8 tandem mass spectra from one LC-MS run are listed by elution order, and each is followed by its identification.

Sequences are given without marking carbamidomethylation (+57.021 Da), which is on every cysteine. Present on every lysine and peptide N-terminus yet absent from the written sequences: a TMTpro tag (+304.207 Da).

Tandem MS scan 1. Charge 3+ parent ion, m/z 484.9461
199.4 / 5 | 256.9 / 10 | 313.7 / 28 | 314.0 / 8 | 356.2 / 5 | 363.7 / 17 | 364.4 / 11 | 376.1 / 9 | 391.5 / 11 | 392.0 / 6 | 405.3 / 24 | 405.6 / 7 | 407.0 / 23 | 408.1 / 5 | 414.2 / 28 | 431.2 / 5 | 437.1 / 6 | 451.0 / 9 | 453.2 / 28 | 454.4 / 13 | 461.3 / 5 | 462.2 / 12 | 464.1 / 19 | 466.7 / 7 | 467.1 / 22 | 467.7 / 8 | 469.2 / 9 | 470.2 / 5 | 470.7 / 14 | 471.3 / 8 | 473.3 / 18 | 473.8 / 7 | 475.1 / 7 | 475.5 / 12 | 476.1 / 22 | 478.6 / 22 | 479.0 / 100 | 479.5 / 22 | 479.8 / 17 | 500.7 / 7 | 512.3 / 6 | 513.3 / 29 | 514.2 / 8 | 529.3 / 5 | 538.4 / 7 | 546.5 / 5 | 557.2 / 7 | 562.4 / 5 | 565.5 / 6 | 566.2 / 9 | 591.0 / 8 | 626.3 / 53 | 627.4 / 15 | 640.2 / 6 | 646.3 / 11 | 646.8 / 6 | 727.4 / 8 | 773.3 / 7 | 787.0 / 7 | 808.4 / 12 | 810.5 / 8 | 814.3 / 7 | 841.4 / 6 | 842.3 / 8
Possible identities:
- AHVNTPPLGSR, 0.99
Error: -0.3 ppm; Species: Macaca mulatta; Measured neutral mass: 1451.816 Da
Assigned peaks: 313.7 y6^2 | 363.7 b4^2 | 364.4 y7^2 | 376.1 b1 | 405.3 b5-H2O^2 | 414.2 b5^2 or y4-H2O | 470.7 y9^2 | 479.0 p-H2O^3 | 513.3 b2 | 514.2 b2 isotope | 529.3 y5 | 626.3 y6 | 627.4 y6 isotope | 727.4 y7 | 841.4 y8

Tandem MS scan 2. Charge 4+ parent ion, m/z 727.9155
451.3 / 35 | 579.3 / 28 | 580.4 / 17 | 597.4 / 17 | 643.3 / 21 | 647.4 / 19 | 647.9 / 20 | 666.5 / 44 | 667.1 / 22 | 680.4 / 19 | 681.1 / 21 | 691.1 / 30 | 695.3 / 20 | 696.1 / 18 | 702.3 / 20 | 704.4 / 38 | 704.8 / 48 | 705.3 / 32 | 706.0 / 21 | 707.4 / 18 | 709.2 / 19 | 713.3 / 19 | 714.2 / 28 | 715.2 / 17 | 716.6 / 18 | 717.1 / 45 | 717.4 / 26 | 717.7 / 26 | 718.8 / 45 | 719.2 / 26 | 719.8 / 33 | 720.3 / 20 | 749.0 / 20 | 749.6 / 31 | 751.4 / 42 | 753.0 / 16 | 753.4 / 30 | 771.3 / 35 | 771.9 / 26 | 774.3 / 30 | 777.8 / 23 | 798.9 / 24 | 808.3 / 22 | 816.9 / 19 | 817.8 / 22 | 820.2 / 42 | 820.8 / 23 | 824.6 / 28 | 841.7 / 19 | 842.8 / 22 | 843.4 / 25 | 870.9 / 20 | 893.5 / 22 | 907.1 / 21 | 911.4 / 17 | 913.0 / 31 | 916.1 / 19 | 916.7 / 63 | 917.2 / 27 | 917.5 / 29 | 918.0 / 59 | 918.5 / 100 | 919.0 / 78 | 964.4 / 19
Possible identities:
- SQKQITIPSQEQEHSQK, 0.90
Error: +3.2 ppm; Species: Macaca mulatta; Measured neutral mass: 2907.633 Da
Assigned peaks: 451.3 y1 | 579.3 y2 | 597.4 b5^2 | 666.5 y3 | 704.4 b7^2 | 751.4 y10^2 | 753.0 b8^2 | 820.2 b16^3

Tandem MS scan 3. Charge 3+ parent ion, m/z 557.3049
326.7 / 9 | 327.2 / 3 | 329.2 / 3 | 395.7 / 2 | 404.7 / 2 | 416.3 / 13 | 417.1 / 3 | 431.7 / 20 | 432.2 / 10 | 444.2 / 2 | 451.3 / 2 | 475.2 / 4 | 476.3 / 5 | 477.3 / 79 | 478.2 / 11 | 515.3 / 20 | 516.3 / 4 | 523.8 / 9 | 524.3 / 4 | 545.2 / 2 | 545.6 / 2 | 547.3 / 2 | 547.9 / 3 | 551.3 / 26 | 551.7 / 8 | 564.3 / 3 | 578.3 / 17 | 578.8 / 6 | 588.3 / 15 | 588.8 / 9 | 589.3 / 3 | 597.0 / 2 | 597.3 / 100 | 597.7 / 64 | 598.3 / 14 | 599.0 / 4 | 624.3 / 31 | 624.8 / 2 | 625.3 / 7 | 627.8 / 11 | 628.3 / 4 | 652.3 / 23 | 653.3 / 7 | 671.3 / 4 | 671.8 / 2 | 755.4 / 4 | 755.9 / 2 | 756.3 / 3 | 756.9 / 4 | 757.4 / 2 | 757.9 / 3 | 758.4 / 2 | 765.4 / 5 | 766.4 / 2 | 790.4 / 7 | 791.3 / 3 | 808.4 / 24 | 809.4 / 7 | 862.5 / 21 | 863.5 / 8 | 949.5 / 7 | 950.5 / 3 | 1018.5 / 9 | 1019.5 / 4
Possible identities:
- GDFPSPIHVSGPR, 0.99
Error: +1.2 ppm; Measured neutral mass: 1668.893 Da
Assigned peaks: 326.7 y6^2 | 329.2 y3 | 416.3 y4 | 417.1 y4 isotope | 431.7 y8^2 | 475.2 y9^2 | 477.3 b2 | 478.2 b2 isotope | 515.3 y5 | 516.3 y5 isotope | 523.8 y10^2 | 551.3 p-H2O^3 | 578.3 b8^2 | 588.3 y11-H2O^2 | 597.3 y11^2 | 624.3 b3 | 627.8 b9^2 | 652.3 y6 | 653.3 y6 isotope | 671.3 b10^2 | 765.4 y7 | 766.4 y7 isotope | 790.4 b5-H2O | 791.3 b5-H2O isotope | 808.4 b5 | 809.4 b5 isotope | 862.5 y8 | 863.5 y8 isotope | 949.5 y9 | 950.5 y9 isotope | 1018.5 b7 | 1019.5 b7 isotope

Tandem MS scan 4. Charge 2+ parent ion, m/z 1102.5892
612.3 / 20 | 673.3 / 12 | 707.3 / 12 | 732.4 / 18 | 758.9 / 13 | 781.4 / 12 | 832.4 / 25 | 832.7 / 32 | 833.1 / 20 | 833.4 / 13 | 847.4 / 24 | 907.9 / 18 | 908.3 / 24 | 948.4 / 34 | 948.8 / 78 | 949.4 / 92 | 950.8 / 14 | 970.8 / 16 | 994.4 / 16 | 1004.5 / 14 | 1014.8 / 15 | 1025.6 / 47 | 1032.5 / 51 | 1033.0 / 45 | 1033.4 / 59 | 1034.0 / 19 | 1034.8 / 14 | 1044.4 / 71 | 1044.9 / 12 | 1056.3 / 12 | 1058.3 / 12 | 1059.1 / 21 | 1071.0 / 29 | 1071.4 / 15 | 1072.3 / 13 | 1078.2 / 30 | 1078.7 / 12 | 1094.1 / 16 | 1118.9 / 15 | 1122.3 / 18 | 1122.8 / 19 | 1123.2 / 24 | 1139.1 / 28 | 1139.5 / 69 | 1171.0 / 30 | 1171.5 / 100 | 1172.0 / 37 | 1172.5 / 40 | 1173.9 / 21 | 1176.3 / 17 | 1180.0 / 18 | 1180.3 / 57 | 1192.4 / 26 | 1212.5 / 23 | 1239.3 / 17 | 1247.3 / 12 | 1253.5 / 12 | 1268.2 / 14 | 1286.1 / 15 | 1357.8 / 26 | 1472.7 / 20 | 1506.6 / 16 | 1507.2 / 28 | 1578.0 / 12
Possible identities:
- NLTVDTYVNENGEK, 0.90
Error: +0.9 ppm; Measured neutral mass: 2203.164 Da
Assigned peaks: 732.4 b4 | 847.4 b5 | 948.8 b6 | 994.4 y6 | 1357.8 y9 | 1472.7 y10

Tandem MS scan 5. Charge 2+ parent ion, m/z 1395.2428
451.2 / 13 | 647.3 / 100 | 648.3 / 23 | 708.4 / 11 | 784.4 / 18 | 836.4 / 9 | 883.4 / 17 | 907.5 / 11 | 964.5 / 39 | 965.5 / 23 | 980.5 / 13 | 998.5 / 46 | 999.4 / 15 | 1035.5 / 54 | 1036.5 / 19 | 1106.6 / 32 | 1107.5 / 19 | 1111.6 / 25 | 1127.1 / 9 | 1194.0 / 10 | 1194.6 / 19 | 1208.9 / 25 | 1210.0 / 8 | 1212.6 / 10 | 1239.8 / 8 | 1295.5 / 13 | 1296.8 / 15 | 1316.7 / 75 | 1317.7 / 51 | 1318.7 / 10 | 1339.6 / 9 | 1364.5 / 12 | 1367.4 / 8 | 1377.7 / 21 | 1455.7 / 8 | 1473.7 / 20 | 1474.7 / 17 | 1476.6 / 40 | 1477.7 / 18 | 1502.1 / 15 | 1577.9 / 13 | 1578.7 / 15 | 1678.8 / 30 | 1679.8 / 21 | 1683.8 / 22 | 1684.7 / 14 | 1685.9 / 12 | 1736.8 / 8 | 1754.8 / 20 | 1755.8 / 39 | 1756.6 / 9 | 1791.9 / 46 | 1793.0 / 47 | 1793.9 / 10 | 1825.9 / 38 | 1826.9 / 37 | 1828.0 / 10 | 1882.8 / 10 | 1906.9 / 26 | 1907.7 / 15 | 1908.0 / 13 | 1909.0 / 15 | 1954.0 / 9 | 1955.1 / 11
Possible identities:
- VAGDHVDLTTCPLAAGAQQEK, 0.99
Error: +1.3 ppm; Measured neutral mass: 2788.471 Da
Assigned peaks: 451.2 y1 | 647.3 b4 | 648.3 b4 isotope | 708.4 y3 | 784.4 b5 | 836.4 y4 | 883.4 b6 | 907.5 y5 | 964.5 y6 | 965.5 y6 isotope | 980.5 b7-H2O | 998.5 b7 | 999.4 b7 isotope | 1035.5 y7 | 1036.5 y7 isotope | 1106.6 y8 | 1107.5 y8 isotope | 1111.6 b8 | 1194.6 b9-H2O | 1212.6 b9 | 1316.7 y10 | 1317.7 y10 isotope | 1455.7 b11-H2O | 1473.7 b11 | 1474.7 b11 isotope | 1476.6 y11 | 1477.7 y11 isotope | 1577.9 y12 | 1578.7 y12 isotope | 1678.8 y13 | 1679.8 y13 isotope | 1683.8 b13 | 1684.7 b13 isotope | 1736.8 b14-H2O | 1754.8 b14 | 1791.9 y14 | 1793.0 y14 isotope | 1825.9 b15 | 1826.9 b15 isotope | 1882.8 b16 | 1906.9 y15 | 1907.7 y15 isotope | 1954.0 b17 | 1955.1 b17 isotope

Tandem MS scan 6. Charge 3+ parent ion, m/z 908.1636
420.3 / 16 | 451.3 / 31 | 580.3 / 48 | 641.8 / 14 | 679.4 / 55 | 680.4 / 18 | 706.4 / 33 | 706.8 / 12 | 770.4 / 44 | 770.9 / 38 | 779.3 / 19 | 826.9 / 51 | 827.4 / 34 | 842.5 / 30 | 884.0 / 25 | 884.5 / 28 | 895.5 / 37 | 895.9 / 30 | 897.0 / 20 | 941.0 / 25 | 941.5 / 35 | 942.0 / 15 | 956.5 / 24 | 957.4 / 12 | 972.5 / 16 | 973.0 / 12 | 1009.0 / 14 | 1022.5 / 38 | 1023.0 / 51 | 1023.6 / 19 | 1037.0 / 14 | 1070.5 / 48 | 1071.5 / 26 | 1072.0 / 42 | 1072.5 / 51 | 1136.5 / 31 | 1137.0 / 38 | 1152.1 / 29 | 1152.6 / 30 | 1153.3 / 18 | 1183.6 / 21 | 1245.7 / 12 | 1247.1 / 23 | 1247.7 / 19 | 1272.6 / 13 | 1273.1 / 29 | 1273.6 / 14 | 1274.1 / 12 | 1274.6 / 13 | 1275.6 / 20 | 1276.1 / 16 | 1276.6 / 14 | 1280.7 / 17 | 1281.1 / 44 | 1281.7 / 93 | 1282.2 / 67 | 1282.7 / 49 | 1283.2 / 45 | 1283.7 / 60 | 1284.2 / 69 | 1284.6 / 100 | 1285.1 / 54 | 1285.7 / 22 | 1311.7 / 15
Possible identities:
- DTEEAKEQINNYVEK, 0.99
Error: +1.7 ppm; Species: Macaca mulatta; Measured neutral mass: 2721.469 Da
Assigned peaks: 420.3 b1 | 451.3 y1 | 580.3 y2 | 641.8 b6^2 | 679.4 y3 | 680.4 y3 isotope | 706.4 b7^2 | 770.4 b8^2 | 779.3 b4 | 826.9 b9^2 | 842.5 y4 | 884.5 b10^2 | 941.5 b11^2 | 956.5 y5 | 957.4 y5 isotope | 972.5 y11^2 | 1023.0 b12^2 | 1037.0 y12^2 | 1070.5 y6 | 1071.5 y6 isotope | 1072.5 b13^2 | 1137.0 b14^2 | 1152.6 y14^2 | 1183.6 y7 | 1311.7 y8

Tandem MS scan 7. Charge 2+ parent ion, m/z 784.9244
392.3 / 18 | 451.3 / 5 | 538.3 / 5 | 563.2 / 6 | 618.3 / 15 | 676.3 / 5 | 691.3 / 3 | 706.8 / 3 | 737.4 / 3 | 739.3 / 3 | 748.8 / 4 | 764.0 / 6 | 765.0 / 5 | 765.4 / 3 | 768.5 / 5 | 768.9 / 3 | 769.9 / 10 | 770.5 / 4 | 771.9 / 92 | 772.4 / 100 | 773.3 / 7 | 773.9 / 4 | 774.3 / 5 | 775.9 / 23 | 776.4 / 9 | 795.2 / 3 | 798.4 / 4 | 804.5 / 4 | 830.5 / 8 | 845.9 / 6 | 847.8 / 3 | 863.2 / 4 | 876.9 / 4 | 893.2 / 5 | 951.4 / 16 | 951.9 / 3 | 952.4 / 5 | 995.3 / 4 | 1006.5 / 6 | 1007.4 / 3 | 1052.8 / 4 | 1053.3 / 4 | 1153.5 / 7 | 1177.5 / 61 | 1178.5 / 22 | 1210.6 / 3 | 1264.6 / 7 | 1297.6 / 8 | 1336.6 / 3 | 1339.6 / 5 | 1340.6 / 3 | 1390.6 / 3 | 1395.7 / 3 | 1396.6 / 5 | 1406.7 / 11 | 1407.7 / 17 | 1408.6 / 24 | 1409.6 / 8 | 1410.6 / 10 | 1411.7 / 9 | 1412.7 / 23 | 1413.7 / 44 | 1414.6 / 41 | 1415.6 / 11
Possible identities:
- SPEFQLFGSPR, 0.99
Error: +1.5 ppm; Measured neutral mass: 1567.834 Da
Assigned peaks: 392.3 b1 | 563.2 y5 | 618.3 b3 | 676.3 y6 | 737.4 a4 | 765.4 b4 | 775.9 p-H2O^2 | 804.5 y7 | 951.4 y8 | 1006.5 b6 | 1007.4 b6 isotope | 1153.5 b7 | 1177.5 y10 | 1178.5 y10 isotope | 1210.6 b8 | 1297.6 b9

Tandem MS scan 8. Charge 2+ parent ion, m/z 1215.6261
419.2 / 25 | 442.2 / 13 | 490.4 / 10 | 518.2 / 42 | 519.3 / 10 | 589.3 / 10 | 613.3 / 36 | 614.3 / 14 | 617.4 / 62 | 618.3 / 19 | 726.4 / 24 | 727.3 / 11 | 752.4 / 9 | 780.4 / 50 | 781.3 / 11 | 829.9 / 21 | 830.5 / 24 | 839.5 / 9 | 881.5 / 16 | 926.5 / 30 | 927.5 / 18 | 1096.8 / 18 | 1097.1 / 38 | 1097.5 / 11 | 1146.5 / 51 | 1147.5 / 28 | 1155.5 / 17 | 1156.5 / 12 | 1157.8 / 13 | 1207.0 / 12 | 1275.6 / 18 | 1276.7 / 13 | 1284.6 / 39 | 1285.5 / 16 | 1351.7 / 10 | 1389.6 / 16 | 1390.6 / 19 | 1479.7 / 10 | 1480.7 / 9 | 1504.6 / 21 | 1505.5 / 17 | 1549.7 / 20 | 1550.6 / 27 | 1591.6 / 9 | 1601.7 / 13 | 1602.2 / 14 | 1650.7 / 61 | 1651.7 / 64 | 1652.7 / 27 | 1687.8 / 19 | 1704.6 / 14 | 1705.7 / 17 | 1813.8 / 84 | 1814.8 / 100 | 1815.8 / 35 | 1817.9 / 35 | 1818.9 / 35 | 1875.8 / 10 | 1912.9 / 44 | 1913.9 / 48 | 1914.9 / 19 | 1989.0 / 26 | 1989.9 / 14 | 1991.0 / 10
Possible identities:
- NVVYTCNEGYSLIGNPVAR, 0.99
Error: +1.8 ppm; Measured neutral mass: 2429.238 Da
Assigned peaks: 419.2 b1 | 442.2 y4 | 490.4 a2 | 518.2 b2 | 519.3 b2 isotope | 589.3 a3 | 613.3 y6 | 614.3 y6 isotope | 617.4 b3 | 618.3 b3 isotope | 726.4 y7 | 727.3 y7 isotope | 752.4 a4 | 780.4 b4 | 781.3 b4 isotope | 839.5 y8 | 881.5 b5 | 926.5 y9 | 927.5 y9 isotope | 1146.5 y11 | 1147.5 y11 isotope | 1155.5 b7 | 1156.5 b7 isotope | 1275.6 y12 | 1276.7 y12 isotope | 1284.6 b8 | 1285.5 b8 isotope | 1389.6 y13 | 1504.6 b10 | 1505.5 b10 isotope | 1549.7 y14 | 1591.6 b11 | 1650.7 y15 | 1651.7 y15 isotope | 1687.8 b12-NH3 | 1813.8 y16 | 1814.8 y16 isotope | 1817.9 b13 | 1818.9 b13 isotope | 1912.9 y17 | 1913.9 y17 isotope | 1989.0 b15 | 1989.9 b15 isotope

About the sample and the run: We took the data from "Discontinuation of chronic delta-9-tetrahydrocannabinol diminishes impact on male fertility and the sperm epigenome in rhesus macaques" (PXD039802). Material from Macaca mulatta was analysed. Seminal fluid proteins digested on S-Trap micro with trypsin, labelled with TMTpro 18-plex in two plexes with pooled references; 2D reversed-phase fractionation (20 fractions), 140-min LC, Orbitrap Fusion SPS-MS3. Conditions of this sample: run type: fraction series; material: seminal fluid; mixed conditions: pre-THC, moderate THC, heavy THC and post-discontinuation samples plus pooled reference. The sample was digested using trypsin. Instrument = Orbitrap Fusion. Expect fragment mass errors of up to 0.5 m/z.